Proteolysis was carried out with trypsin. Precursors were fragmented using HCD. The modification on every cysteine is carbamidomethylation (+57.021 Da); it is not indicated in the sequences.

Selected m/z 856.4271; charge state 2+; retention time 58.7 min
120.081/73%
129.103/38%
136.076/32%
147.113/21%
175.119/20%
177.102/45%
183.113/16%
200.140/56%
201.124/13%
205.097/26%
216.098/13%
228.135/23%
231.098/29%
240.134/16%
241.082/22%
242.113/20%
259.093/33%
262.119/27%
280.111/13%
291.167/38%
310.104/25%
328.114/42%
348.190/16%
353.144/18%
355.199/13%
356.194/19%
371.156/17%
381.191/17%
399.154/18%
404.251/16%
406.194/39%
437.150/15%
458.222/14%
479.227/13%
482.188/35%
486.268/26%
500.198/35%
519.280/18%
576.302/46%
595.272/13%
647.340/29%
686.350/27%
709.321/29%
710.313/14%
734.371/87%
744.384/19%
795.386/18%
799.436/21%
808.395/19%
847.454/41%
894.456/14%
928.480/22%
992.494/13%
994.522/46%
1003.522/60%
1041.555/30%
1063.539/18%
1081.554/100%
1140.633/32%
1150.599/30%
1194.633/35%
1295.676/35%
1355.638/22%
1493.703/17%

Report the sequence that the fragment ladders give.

The precursor m/z of 856.4271 at charge 2+ translates to a neutral mass of 1710.840 Da.

y fragments, read from the C-terminus, starting with one water and one proton (19.018):
y1 147.113: +128.095 = K
y3 291.167: +144.054 = possibly G + S (order not shown)
y4 406.194: +115.027 = D
y5 519.280: +113.086 = L/I
y6 576.302: +57.022 = G
y7 647.340: +71.038 = A
y8 734.371: +87.031 = S
y9 847.454: +113.083 = L/I
y10 994.522: +147.068 = F
y11 1081.554: +87.032 = S
y12 1194.633: +113.079 = L/I
y13 1295.676: +101.043 = T
Subtracting the last y ion from MH+: 416.17 = an open gap

So far the sequence reads <416.17>TLSFLSAGLD<144.054>K, with masses in place of the unread parts. Leu and Ile weigh the same, so both are written L.

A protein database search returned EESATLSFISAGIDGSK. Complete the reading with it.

The gap of 416.17 is EESA, calculated 416.154.
The gap of 144.054 is GS, calculated 144.053.
Its calculated mass is 1710.831 Da, and the precursor gives 1710.840.

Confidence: very strong
Peak identities: 120.081 imm F; 129.103 y1-H2O+; 147.113 y1+; 183.113 LS-H2O internal; 201.124 LS internal; 216.098 SAG internal; 231.098 a2+; 241.082 b2-H2O+; 259.093 b2+; 291.167 y3+; 328.114 b3-H2O+; 348.190 LSF internal; 399.154 b4-H2O+; 406.194 y4+; 500.198 b5-H2O+; 519.280 y5+; 576.302 y6+; 647.340 y7+; 734.371 y8+; 847.454 y9+; 994.522 y10+; 1063.539 y11-H2O+; 1081.554 y11+; 1194.633 y12+; 1295.676 y13+
Looks chimeric with: LGESAIVIELPEGEVR [z=2] - 175.119 y1+; 458.222 b5+; 686.350 y6+; 799.436 y7+; 928.480 y8+; 1041.555 y9+; 1140.633 y10+